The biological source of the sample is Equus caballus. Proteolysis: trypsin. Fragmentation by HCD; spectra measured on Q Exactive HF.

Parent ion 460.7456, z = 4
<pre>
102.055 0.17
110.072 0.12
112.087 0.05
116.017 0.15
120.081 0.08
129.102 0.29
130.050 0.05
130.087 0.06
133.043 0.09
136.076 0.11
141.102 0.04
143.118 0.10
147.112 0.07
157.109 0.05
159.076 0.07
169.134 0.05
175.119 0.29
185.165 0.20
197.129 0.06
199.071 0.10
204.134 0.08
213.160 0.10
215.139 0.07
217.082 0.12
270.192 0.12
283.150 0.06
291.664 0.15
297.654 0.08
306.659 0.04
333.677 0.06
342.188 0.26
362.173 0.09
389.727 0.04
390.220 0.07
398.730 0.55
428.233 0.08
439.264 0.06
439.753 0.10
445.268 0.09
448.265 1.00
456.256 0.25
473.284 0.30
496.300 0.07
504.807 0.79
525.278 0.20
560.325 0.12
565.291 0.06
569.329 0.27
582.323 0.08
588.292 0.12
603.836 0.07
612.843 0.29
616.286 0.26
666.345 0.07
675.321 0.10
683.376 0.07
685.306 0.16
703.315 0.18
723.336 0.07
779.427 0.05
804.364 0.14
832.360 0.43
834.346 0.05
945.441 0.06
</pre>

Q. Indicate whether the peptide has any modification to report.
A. Yes, this peptide has carbamidomethylation on C5.

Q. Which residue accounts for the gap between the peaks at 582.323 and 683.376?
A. The distance between the peaks is 101.053, which fits the residue mass of threonine (T), 101.048.

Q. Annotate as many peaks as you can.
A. 175.119: y1 +R; 130.087: y3(3+) +GR; 445.268: y4 +G; 582.323: y5 +H; 291.664: y5(2+); 683.376: y6 +T; 342.188: y6(2+); 398.730: y7(2+) +L; 448.265: y8(2+) +V; 504.807: y9(2+) +I; 569.329: y10(2+) +E; 612.843: y11(2+) +S; 270.192: b2 +RL; 456.256: b4 +EG; 616.286: b5 +C(cam); 703.315: b6 +S; 832.360: b7 +E; 945.441: b8 +I; 157.109: y1-H2O; 428.233: y4-NH3; 565.291: y5-NH3; 283.150: y5-NH3(2+); 666.345: y6-NH3; 333.677: y6-NH3(2+); 779.427: y7-NH3; 389.727: y7-H2O(2+); 390.220: y7-NH3(2+); 439.264: y8-H2O(2+); 439.753: y8-NH3(2+); 560.325: y10-H2O(2+); 603.836: y11-H2O(2+); 685.306: b6-H2O; 588.292: a5; 675.321: a6; 804.364: a7; 185.165: int(IV-CO); 197.129: int(LT-H2O); 199.071: int(SE-H2O); 213.160: int(IV); 215.139: int(LT); 217.082: int(SE); 102.055: E immonium; 110.072: H immonium; 112.087: R-NH3 immonium; 133.043: C(cam) immonium

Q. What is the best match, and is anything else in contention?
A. RLEGC(cam)SEIVLTHGGRR [very high]

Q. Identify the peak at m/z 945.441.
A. The ion observed at m/z 945.441 is b8. It represents the first 8 residues (RLEGCSEI), charge 1+.